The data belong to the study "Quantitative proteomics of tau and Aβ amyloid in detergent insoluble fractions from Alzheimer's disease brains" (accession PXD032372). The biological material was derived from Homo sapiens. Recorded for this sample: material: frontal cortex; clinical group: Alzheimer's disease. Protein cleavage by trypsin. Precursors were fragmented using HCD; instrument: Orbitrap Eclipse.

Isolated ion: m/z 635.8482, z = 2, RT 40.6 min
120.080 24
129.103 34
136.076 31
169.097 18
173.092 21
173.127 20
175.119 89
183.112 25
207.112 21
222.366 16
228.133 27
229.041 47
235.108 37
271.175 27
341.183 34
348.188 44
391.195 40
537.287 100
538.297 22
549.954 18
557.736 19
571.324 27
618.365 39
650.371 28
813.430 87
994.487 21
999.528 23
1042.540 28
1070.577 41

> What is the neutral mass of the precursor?
1269.682 Da, found by subtracting 1.00728 from the m/z and multiplying the difference by 2.

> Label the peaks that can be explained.
| m/z | ion |
|---|---|
| 175.119 | y1 |
| 537.287 | y5 |
| 650.371 | y6 |
| 813.430 | y7 |
| 999.528 | y9 |
| 1070.577 | y10 |
| 183.112 | b2-18 |
| 341.183 | b4-18 |
| 173.127 | a2 |
| 169.097 | int. PA |
| 173.092 | int. TA |
| 136.076 | imm Y |

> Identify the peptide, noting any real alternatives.
VTASVYIPAHGR - 0.99